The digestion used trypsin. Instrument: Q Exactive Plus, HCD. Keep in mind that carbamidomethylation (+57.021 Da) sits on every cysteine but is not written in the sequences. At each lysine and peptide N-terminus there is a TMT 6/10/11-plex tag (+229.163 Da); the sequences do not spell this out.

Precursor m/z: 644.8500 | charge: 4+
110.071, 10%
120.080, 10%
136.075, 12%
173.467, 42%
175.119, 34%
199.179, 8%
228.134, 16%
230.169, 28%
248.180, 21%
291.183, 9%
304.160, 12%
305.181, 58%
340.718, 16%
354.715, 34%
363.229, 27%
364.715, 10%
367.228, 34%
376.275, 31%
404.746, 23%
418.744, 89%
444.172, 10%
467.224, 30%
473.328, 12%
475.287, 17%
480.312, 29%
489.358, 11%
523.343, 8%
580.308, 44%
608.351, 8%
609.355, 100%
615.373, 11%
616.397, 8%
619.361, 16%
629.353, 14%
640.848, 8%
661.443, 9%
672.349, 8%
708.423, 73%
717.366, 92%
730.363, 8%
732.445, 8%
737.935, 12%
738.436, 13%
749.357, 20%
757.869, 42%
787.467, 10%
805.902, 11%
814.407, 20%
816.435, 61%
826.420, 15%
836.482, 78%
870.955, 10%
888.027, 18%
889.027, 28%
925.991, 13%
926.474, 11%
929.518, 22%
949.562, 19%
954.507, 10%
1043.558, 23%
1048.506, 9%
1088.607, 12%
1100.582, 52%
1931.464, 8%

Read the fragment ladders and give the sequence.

The precursor at m/z 644.8500, charge 4+, has a neutral mass of 2575.371 Da.

Series: y; read from: C-terminus; start: water plus a proton (19.018):
y1 175.119: +156.101 = R
y2 304.160: +129.041 = E
y3 467.224: +163.064 = Y
y4 580.308: +113.084 = L/I
y5 717.366: +137.058 = H
y6 816.435: +99.069 = V
y7 929.518: +113.083 = L/I
y8 1043.558: +114.040 = N
y9 1100.582: +57.024 = G
Delta (MH+ - last y): 1475.80 = unidentified residues

b ladder (N-terminus first), start = proton (1.007):
b1 367.228: +366.221 = H with the terminal +229.16
b2 480.312: +113.084 = L/I
b3 609.355: +129.043 = E
b4 708.423: +99.068 = V
b5 836.482: +128.059 = Q
b6 949.562: +113.080 = L/I

Joining the ladders at b 949.562 and y 1100.582: 527.24 = unidentified residues

So far the sequence reads HLEVQL(527.24 Da)GNLVHLYER, with masses in place of the unread parts. L = Leu or Ile.

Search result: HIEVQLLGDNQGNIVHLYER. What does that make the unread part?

LGDNQ weighs 527.234, for the gap of 527.24.
Whole peptide: calculated 2575.371 Da, measured 2575.371.

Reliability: 99%
Annotated peaks: 110.071 [H immonium]; 136.075 [Y immonium]; 175.119 [y1]; 228.134 [internal VQ]; 230.169 [cleaved tag]; 304.160 [y2]; 305.181 [b3^2]; 354.715 [b4^2]; 367.228 [b1]; 418.744 [b5^2]; 467.224 [y3]; 475.287 [b6^2]; 480.312 [b2]; 580.308 [y4]; 609.355 [b3]; 708.423 [b4]; 717.366 [y5]; 749.357 [y13-NH3^2]; 757.869 [y13^2]; 805.902 [y14-NH3^2]; 814.407 [y14^2]; 816.435 [y6]; 836.482 [b5]; 870.955 [y15^2]; 926.474 [y16-NH3^2]; 929.518 [y7]; 949.562 [b6]; 1043.558 [y8]; 1100.582 [y9]